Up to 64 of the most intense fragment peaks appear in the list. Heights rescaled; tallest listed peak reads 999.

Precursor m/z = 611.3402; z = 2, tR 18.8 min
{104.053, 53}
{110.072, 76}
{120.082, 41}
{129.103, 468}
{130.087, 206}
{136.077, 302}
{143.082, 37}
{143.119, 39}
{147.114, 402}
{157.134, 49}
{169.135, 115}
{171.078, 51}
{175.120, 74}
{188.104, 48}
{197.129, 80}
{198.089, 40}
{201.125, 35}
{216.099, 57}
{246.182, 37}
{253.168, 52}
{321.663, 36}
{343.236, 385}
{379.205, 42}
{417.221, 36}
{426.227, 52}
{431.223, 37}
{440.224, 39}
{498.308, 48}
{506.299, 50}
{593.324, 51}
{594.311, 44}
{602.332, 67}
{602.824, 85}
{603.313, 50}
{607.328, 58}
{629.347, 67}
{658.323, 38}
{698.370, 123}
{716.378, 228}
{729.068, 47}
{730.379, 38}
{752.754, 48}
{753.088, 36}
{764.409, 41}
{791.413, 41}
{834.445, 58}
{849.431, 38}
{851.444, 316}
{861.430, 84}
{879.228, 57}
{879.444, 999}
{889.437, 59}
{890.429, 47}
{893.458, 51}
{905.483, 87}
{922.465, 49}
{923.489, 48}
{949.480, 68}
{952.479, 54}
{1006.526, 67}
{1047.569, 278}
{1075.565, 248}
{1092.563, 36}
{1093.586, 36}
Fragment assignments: 104.053 Imm-M | 129.103 y1-H2O+ | 130.087 y1-NH3+ | 136.077 Imm-Y | 147.114 y1+ | 169.135 PV-CO internal | 197.129 PV internal | 246.182 y2+ | 253.168 b2-NH3+ | 343.236 y3+ | 431.223 b7-H2O++ | 440.224 b7++ | 498.308 b4+ | 506.299 y4+ | 602.332 prec-H2O++ | 602.824 prec-NH3++ | 629.347 b5+ | 698.370 b6-H2O+ | 716.378 b6+ | 851.444 a7+ | 861.430 b7-H2O+ | 879.444 b7+ | 952.479 y8+ | 1047.569 a9+ | 1075.565 b9+
Best hit: IRDIMSYPVK [0.99]
PTMs: none
Molecular formula: C55H92N14O15S
Calculated mass: 1220.6587 Da
Intensity explained: 72%
From protein: Alanine-tRNA ligase (DEACI_2567, A0A8S0Y3H2)
Organism: Acididesulfobacillus acetoxydans
Residues the ladder does not order: I1-R2, D3-I4
Likely co-fragmented peptide: NTTANIDIMTK, 2+, precursor 611.31. Ions: 216.099 b2+ | 379.205 y3+ | 834.445 y7+ | 905.483 y8+ | 1006.526 y9+

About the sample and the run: Species sampled: Acididesulfobacillus acetoxydans. Conditions of this sample: strain: DSM 29876; material: cells; medium: anoxic basal medium with glycerol and yeast extract; time: mid-exponential phase; treatment: sulfate as electron acceptor (20 mM sulfate). Digestion of the proteins employed trypsin. Instrument: Orbitrap Exploris 480 (fragmentation by HCD).